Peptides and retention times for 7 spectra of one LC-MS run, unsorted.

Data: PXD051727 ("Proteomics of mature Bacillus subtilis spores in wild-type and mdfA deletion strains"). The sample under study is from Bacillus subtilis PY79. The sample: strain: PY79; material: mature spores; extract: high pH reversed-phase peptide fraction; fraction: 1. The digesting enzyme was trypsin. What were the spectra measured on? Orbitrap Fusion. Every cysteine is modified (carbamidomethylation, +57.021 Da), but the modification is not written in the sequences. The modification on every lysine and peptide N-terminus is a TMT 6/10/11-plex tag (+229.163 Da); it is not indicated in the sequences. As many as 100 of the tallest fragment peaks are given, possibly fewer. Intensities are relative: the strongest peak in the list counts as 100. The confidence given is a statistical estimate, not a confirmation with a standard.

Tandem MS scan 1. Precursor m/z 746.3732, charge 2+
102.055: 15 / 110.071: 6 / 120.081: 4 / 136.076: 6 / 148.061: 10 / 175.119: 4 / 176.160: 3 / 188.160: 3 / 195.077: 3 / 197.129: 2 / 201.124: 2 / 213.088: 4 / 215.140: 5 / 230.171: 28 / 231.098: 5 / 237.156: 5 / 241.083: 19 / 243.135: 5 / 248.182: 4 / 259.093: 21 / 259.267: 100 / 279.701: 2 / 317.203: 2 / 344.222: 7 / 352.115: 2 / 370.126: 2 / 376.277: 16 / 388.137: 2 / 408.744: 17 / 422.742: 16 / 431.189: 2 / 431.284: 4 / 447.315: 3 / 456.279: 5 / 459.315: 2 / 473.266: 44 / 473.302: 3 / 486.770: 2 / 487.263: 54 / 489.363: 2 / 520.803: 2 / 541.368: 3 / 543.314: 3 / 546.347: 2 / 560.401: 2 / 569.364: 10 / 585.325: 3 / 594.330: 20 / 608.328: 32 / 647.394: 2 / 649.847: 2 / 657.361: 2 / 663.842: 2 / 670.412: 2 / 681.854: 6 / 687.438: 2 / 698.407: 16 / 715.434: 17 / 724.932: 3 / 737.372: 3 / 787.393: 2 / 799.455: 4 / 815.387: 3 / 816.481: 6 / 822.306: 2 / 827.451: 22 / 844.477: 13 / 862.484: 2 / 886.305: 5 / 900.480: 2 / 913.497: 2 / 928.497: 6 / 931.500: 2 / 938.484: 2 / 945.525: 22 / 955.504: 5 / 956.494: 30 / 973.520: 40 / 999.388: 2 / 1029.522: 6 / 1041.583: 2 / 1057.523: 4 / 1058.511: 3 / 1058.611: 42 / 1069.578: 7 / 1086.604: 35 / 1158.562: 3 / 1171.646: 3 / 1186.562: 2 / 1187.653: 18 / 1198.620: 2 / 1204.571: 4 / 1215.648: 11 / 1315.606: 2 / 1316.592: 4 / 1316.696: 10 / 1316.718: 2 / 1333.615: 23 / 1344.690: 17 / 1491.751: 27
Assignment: SRIEEELEEE
Reliability: 0.99
Peaks accounted for: immonium E (102.06), y1 (148.06), intact tag (230.17), y2-18 (259.09), b1 (317.20), y3-18 (388.14), b5^2 (422.74), b2-17 (456.28), b2 (473.30), b6^2 (487.26), b3-17 (569.36), b8^2 (608.33), b9-18^2 (663.84), a4 (687.44), b4-17 (698.41), b4 (715.43), p-18^2 (737.37), a5 (816.48), b5-17 (827.45), b5 (844.48), a6 (945.53), b6-18 (955.50), b6-17 (956.49), b6 (973.52), a7 (1058.61), b7-17 (1069.58), b7 (1086.60), a8 (1187.65), b8-17 (1198.62), b8 (1215.65), a9 (1316.70), b9 (1344.69), p (1491.75)
RT (min): 43.1

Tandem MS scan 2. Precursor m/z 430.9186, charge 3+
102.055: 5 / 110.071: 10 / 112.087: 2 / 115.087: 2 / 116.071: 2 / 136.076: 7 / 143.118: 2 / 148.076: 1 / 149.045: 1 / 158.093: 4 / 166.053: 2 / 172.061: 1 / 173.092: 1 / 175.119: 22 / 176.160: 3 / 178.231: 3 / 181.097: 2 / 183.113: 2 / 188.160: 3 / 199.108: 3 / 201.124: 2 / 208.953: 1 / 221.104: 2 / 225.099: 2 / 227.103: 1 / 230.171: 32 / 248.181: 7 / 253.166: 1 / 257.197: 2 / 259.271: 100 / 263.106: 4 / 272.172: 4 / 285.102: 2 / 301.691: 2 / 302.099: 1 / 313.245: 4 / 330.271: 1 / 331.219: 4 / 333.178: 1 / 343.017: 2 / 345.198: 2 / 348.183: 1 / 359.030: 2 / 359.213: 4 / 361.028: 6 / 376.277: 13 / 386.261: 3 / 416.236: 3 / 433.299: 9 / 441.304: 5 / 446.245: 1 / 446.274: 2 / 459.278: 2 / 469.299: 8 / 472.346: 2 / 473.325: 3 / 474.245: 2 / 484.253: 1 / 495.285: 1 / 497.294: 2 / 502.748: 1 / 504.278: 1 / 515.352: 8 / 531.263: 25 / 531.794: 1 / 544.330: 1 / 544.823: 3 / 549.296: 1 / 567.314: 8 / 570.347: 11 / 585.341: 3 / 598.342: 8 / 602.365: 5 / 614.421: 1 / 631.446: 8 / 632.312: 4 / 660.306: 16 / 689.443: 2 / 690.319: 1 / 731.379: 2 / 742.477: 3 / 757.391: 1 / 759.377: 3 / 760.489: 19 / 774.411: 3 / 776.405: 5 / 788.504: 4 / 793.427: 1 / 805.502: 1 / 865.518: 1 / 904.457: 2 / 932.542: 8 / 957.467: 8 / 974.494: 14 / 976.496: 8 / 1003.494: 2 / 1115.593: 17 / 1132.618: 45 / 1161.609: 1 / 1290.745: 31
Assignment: EGDEVKR
Reliability: 0.99
Peaks accounted for: immonium E (102.06), immonium R-17 (112.09), y1-17 (158.09), y1 (175.12), intact tag (230.17), int(GDE) (302.10), a1 (331.22), b1 (359.21), b2 (416.24), y2-17 (515.35), b3 (531.26), y3-17 (614.42), y3 (631.45), a4 (632.31), b4 (660.31), a5 (731.38), y4-18 (742.48), b5 (759.38), y4 (760.49), y6 (932.54), p (1290.75)
RT (min): 13.5

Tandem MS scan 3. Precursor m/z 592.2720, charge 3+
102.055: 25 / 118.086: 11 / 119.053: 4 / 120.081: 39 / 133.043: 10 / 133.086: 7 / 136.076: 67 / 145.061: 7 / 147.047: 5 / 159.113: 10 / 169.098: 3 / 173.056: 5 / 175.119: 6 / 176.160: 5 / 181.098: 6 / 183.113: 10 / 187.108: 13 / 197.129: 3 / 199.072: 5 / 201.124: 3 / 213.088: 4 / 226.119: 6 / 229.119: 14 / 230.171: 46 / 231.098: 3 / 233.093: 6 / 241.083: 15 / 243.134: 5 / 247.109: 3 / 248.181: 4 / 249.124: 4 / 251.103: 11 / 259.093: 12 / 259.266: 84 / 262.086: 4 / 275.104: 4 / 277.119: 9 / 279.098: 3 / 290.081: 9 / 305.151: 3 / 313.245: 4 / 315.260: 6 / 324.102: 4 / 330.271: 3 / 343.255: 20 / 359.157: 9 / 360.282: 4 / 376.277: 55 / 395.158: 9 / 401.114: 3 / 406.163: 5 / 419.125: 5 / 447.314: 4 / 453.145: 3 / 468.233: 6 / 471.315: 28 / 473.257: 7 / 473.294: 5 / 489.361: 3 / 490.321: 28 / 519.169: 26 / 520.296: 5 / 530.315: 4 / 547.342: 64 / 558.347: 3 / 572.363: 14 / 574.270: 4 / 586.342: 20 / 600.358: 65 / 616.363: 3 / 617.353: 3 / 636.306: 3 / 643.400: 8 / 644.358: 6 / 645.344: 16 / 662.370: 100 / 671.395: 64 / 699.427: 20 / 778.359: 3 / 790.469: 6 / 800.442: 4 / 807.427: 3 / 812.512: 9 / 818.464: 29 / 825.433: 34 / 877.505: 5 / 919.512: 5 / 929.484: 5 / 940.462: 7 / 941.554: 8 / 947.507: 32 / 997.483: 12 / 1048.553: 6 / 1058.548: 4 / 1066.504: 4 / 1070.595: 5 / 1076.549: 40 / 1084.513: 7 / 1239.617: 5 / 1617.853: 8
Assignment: LQEAFEEYCEEV
Reliability: 0.99
Peaks accounted for: immonium E (102.06), y1 (118.09), immonium F (120.08), immonium C(cam) (133.04), immonium Y (136.08), y2-18 (229.12), intact tag (230.17), a1 (315.26), b1 (343.26), int(CEE-18) (401.11), int(FEE) (406.16), int(CEE) (419.13), int(EYC) (453.15), b2 (471.32), a3 (572.36), b3 (600.36), a4 (643.40), b4 (671.40), a5 (790.47), b5 (818.46), a6 (919.51), b6 (947.51), a7 (1048.55), b7-18 (1058.55), b7 (1076.55), b8 (1239.62)
RT (min): 82.4

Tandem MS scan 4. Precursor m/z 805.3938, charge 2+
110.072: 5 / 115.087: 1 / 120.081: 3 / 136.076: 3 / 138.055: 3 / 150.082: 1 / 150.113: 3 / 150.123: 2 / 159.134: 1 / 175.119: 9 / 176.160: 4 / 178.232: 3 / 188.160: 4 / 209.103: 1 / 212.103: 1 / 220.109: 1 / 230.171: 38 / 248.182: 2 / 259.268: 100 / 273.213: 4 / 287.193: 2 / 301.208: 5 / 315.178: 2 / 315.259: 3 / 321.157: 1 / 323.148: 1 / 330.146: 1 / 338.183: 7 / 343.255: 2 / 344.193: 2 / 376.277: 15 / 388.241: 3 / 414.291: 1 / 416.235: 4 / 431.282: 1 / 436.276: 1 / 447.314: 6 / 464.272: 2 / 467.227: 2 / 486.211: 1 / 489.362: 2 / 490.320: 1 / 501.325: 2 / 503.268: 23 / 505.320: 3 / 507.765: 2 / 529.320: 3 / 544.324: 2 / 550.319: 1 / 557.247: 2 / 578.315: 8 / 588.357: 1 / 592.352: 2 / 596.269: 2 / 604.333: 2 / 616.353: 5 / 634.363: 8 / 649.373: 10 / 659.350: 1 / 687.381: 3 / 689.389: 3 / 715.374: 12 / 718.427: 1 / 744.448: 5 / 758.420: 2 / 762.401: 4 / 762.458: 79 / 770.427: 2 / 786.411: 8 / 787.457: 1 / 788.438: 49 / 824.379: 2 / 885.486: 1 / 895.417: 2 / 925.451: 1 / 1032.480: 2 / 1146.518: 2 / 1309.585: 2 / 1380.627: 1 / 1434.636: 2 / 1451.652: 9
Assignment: AYNHAVEEEYR
Reliability: 0.99
Peaks accounted for: immonium H (110.07), immonium Y (136.08), y1 (175.12), intact tag (230.17), a1 (273.21), b1 (301.21), y2-17 (321.16), y2 (338.18), a2 (436.28), b2 (464.27), y3 (467.23), b7^2 (507.77), a3 (550.32), b3 (578.32), y4 (596.27), a4 (687.38), b4 (715.37), a5 (758.42), b5 (786.41), y6 (824.38), b6 (885.49), y7 (895.42), y8 (1032.48), y9 (1146.52), y10 (1309.59)
RT (min): 24.3

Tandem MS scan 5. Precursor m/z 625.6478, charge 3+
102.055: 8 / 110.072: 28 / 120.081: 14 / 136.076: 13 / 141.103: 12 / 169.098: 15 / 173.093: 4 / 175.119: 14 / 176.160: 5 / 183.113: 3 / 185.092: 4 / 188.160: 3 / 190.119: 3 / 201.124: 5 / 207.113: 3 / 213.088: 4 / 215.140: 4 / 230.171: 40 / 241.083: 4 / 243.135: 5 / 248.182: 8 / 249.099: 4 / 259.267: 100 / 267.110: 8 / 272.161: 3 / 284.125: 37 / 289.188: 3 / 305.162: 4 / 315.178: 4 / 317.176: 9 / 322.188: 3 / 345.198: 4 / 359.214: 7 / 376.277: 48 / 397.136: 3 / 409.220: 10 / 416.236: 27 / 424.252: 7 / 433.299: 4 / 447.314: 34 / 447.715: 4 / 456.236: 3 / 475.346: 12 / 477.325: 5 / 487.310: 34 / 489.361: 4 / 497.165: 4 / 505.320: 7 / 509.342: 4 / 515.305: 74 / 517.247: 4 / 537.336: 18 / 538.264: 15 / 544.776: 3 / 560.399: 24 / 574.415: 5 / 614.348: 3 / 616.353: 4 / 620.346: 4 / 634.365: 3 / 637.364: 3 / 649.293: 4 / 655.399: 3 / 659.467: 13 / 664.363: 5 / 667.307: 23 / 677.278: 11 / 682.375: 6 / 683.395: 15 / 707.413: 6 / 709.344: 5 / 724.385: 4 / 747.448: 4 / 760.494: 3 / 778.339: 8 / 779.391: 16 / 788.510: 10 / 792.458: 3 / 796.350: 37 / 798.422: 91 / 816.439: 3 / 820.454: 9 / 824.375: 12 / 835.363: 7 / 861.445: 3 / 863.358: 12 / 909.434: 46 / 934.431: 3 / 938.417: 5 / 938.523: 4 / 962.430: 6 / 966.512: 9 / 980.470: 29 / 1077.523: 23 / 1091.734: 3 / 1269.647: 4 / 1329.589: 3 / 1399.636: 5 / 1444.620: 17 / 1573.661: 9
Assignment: EGVPADPALEEESFR
Reliability: 0.99
Peaks accounted for: immonium E (102.06), immonium F (120.08), y1 (175.12), intact tag (230.17), int(PAD) (284.13), y2-17 (305.16), y2 (322.19), b1 (359.21), y3 (409.22), b2 (416.24), a3 (487.31), b3 (515.31), y4 (538.26), y5-18 (649.29), a5 (655.40), y5 (667.31), b5 (683.40), y6-18 (778.34), y6 (796.35), b6 (798.42), y7 (909.43), a8 (938.52), b8 (966.51), y8 (980.47), y9 (1077.52)
RT (min): 56.2

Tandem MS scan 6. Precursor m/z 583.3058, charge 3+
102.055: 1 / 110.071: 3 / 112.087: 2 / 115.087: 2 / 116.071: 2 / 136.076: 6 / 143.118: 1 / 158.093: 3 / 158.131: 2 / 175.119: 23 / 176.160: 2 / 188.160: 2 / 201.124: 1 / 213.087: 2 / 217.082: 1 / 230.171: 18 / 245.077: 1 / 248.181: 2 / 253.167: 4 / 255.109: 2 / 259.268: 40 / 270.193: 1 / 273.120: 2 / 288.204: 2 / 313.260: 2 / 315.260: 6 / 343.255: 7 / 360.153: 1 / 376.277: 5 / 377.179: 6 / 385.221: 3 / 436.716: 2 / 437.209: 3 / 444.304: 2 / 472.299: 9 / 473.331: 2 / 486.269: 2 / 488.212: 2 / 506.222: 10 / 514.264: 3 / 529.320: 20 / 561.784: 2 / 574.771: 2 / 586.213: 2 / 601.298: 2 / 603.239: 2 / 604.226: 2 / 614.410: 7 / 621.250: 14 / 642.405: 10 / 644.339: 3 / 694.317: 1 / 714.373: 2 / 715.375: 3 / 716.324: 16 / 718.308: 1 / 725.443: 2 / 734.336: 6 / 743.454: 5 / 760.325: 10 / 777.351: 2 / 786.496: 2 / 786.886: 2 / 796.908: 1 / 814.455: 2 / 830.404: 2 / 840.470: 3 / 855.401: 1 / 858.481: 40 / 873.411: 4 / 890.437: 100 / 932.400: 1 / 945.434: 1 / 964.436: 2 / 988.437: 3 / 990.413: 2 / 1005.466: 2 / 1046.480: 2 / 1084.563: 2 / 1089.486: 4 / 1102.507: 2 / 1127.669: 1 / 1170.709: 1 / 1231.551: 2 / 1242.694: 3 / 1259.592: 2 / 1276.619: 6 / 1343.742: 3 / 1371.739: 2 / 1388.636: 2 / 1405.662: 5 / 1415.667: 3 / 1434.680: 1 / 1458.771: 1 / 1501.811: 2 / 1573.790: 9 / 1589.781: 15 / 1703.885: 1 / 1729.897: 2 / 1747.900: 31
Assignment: IEGITDLRDESDR
Reliability: 0.99
Peaks accounted for: immonium E (102.06), immonium R-17 (112.09), y1-17 (158.09), y1 (175.12), int(TD) (217.08), intact tag (230.17), int(DE) (245.08), int(LR) (270.19), y2-17 (273.12), a1 (315.26), b1 (343.26), y3-17 (360.15), y3 (377.18), int(DLR) (385.22), y7-18^2 (436.72), y7-17^2 (437.21), a2 (444.30), b2 (472.30), int(TDLR) (486.27), y4-18 (488.21), y4 (506.22), int(LRDE) (514.26), b3 (529.32), y10-18^2 (601.30), y5-18 (603.24), y5-17 (604.23), a4 (614.41), y5 (621.25), b4 (642.41), b5-18 (725.44), b5 (743.45), y6-17 (760.33), y6 (777.35), b6-18 (840.47), b6 (858.48), y7-17 (873.41), y7 (890.44), y8-17 (988.44), y8 (1005.47), y9-17 (1089.49), b8 (1127.67), b9 (1242.69), y11-17 (1259.59), y11 (1276.62), a10 (1343.74), b10 (1371.74), y12-17 (1388.64), y12 (1405.66), b11 (1458.77), b12 (1573.79), p (1747.90)
RT (min): 48.9

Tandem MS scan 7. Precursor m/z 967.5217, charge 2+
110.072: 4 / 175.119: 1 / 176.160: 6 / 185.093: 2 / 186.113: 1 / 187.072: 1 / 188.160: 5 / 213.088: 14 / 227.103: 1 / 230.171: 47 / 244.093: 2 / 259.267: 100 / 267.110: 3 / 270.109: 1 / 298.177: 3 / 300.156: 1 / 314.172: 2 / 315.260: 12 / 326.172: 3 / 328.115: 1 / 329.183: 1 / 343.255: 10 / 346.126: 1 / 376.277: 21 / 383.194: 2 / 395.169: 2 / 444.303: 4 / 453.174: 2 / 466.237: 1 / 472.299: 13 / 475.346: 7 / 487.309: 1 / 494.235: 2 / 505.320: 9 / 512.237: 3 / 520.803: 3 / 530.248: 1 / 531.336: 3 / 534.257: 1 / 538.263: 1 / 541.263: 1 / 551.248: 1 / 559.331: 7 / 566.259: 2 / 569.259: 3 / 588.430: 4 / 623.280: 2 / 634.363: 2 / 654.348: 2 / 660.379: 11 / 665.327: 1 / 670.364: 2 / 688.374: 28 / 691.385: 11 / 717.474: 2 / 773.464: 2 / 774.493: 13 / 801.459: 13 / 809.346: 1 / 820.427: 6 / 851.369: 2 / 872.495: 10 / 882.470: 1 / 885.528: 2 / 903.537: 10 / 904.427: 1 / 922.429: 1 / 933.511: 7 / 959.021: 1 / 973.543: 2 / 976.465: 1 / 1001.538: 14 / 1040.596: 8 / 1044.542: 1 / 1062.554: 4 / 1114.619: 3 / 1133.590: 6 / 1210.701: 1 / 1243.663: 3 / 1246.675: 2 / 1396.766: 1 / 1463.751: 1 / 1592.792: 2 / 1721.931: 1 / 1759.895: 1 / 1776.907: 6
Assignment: IESEIAELEGEEK
Reliability: 0.99
Peaks accounted for: intact tag (230.17), int(LEG) (300.16), int(EIA) (314.17), a1 (315.26), int(ESE-18) (328.12), b1 (343.26), int(ESE) (346.13), y1 (376.28), a2 (444.30), b2 (472.30), y2-18 (487.31), y2 (505.32), a3 (531.34), b3 (559.33), y3 (634.36), a4 (660.38), b4-18 (670.36), b4 (688.37), y4 (691.39), a5 (773.46), b5 (801.46), y5 (820.43), b6 (872.50), y6 (933.51), p-17^2 (959.02), a7 (973.54), b7 (1001.54), y7-18 (1044.54), y7 (1062.55), b8 (1114.62), y8 (1133.59), b9 (1243.66), y9 (1246.68)
RT (min): 78.0